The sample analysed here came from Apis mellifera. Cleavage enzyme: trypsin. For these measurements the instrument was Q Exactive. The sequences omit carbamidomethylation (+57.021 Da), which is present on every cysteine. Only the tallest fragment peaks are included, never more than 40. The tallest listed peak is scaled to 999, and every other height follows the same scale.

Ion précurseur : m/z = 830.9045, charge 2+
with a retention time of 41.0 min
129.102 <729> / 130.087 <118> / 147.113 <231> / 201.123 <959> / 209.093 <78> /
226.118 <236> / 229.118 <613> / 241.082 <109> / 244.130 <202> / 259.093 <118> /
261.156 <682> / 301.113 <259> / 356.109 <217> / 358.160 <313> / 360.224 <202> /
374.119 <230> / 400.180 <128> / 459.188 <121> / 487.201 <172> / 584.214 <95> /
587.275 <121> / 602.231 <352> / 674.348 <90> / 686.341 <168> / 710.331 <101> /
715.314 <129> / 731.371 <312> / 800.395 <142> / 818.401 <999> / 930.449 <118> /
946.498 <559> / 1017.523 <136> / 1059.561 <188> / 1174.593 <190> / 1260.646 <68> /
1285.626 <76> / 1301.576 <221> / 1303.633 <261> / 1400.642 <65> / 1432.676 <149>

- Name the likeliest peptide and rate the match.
  DLEEDLKSGANEVNK (99%)

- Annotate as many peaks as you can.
  y1 +K 147.113
y2 +N 261.156
y3 +V 360.224
y6 +ANE 674.348
y7 +G 731.371
y8 +S 818.401
y9 +K 946.498
y10 +L 1059.561
y11 +D 1174.593
y12 +E 1303.633
y13 +E 1432.676
b2 +DL 229.118
b3 +E 358.160
b4 +E 487.201
b5 +D 602.231
b6 +L 715.314
b8 +KS 930.449
b12 1301.576
b13 +V 1400.642
y1-H2O 129.102
y1-NH3 130.087
y2-NH3 244.130
y8-H2O 800.395
y12-H2O 1285.626
b5-H2O 584.214
a2 201.123
int EE-H2O 241.082
int EE 259.093
int EED-H2O 356.109
int EED 374.119

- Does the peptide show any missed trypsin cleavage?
  The number of missed sites is 1: after K7.

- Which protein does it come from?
  Apolipophorins (LOC408961, A0A7M7SQ18), residues 685 to 699.

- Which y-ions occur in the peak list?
  y1, y2, y3, y6, y7, y8, y9, y10, y11, y12 and y13.